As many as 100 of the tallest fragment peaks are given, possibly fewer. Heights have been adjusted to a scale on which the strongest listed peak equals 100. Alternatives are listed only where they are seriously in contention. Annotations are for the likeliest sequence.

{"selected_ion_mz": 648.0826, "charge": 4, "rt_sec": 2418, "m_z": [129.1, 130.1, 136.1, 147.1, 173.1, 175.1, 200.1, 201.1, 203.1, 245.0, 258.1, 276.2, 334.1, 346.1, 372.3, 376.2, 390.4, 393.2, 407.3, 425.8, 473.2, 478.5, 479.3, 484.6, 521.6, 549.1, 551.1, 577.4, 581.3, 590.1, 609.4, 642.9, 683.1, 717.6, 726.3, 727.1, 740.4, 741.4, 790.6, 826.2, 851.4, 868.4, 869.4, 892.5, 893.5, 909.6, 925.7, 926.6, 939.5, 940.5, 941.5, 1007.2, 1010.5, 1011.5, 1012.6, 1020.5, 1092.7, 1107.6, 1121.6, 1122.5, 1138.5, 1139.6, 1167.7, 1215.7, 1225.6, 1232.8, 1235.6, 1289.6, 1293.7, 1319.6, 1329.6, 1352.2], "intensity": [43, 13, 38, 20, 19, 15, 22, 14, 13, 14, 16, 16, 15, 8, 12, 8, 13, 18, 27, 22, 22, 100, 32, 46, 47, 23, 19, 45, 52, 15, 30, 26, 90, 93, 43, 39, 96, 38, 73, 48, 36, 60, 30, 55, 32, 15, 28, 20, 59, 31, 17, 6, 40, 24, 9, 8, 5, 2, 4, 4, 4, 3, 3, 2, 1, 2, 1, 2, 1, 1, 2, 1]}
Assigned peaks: a1 or y1-H2O at 129.1, imm Y at 136.1, y1 at 147.1, y2-H2O at 258.1, y2 at 276.2, b6^2 at 334.1, b3-NH3 at 376.2, b7^2 at 390.4, b3 at 393.2, y3 at 407.3, b16^3 at 551.1, y5 at 577.4, b11^2 at 590.1, b5 at 609.4, b13^2 at 683.1, b14-H2O^2 at 717.6, b14^2 at 726.3, y6 at 740.4, y6 isotope at 741.4, b15^2 at 790.6, b16^2 at 826.2, y7-NH3 at 851.4, y7 at 868.4, y7 isotope at 869.4, b8 at 892.5, b8 isotope at 893.5, b18^2 at 925.7, y8 at 939.5, y8 isotope at 940.5, b19^2 at 1007.2, y9 at 1010.5, y9 isotope at 1011.5, b9 at 1020.5, y10-NH3 at 1121.6, y10 at 1138.5, y11 at 1225.6, b12 at 1293.7
Sequence: RHVTDGLLKGTDASQAAQYVAMEK
Probability: 99%
Modified residues: none
Calculated monoisotopic mass: 2588.3017 Da
Precursor error: -0.2 ppm
Explained intensity: 66%
Bond coverage: 18 of 23
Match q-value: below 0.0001
Order not fixed by the main ion series: R1-V3, T4-D5, G10-T11, V20-A21

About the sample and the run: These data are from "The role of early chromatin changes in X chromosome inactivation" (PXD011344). The biological material was derived from Mus musculus. The sample: strain: TX1072 female embryonic stem cell line or derived clone; material: embryonic stem cell nuclear extract; extract: anti-FLAG immunoprecipitation, on-bead digest. The sample was digested using trypsin. Instrument used: Orbitrap Fusion. Fragmentation used: HCD. Low-resolution MS/MS; allow 0.5 m/z on fragment masses.